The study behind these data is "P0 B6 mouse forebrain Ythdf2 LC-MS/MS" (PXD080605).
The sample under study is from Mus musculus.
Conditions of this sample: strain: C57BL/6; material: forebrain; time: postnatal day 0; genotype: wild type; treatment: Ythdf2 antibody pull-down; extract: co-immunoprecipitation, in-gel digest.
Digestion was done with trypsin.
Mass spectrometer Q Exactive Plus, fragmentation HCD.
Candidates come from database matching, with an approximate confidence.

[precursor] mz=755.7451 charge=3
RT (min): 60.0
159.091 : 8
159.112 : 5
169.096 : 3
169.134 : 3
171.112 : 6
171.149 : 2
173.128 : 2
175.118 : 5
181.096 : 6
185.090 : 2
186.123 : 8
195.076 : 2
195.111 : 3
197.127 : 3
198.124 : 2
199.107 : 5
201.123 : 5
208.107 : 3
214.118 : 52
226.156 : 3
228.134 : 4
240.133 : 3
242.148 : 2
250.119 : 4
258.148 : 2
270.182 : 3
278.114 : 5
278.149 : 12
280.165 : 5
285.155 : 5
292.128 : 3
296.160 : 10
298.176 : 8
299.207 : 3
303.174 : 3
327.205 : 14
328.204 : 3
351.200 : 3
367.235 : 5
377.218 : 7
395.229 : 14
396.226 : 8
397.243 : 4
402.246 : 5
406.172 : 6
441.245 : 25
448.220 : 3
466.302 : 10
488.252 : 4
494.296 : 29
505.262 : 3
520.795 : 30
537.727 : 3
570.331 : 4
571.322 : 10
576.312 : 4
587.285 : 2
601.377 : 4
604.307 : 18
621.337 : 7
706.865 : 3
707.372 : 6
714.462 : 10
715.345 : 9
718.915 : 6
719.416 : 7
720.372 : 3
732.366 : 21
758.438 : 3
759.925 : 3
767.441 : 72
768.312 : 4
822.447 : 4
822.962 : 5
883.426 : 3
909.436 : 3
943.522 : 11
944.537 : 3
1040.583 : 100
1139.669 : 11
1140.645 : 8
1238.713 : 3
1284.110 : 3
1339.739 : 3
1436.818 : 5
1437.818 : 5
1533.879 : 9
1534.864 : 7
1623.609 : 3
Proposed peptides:
1. [Carbamidomethyl]-VGINYQPPTVVPGGDLAKVQR (leaning)
What each peak is:
int(VP-28) 169.134
int(GI) 171.112
int(TV-28) 173.128
y1 175.118
int(PT-18) 181.096
a2 186.123
int(PP) 195.111
int(VP) 197.127
int(PT) 199.107
int(TV) 201.123
b2 214.118
int(IN) 228.134
int(NY-28) 250.119
int(NY) 278.114
int(PPT-18) 278.149
int(PTV-18) 280.165
int(GIN) 285.155
int(YQ) 292.128
int(PPT) 296.160
int(PTV) 298.176
a3 299.207
y2 303.174
b3 327.205
int(PPTV) 395.229
int(PTVV) 397.243
y3 402.246
int(NYQ) 406.172
b4 441.245
int(GINY) 448.220
int(PPTVV) 494.296
y10^2 520.795
y11^2 570.331
a5 576.312
b5-17 587.285
y5 601.377
b5 604.307
y6 714.462
b6-17 715.345
y14^2 718.915
y14^2 isotope 719.416
b6 732.366
y15-18^2 758.438
y15^2 767.441
y16-17^2 822.962
b8-17 909.436
y9 943.522
y10 1040.583
y12 1238.713
y14 1436.818
y14 isotope 1437.818
y15 1533.879